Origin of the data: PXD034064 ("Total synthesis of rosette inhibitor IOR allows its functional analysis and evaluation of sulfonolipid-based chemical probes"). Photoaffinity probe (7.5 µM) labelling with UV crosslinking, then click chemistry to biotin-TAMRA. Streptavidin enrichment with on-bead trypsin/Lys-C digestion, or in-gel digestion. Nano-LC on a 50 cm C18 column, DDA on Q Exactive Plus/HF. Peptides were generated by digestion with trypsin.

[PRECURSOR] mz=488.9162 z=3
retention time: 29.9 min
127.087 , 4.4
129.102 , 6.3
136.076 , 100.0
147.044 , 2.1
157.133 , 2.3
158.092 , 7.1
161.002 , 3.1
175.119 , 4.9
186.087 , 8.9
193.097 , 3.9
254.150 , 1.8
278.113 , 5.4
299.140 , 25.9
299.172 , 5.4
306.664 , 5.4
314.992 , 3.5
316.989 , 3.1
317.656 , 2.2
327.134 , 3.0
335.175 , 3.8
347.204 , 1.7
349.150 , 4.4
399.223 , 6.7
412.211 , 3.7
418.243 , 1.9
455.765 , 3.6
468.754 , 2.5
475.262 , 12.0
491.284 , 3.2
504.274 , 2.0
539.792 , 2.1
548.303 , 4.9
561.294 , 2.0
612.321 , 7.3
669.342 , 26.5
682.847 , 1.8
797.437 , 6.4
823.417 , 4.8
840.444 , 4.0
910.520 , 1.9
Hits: no confident match
Observed mass: 1463.727 Da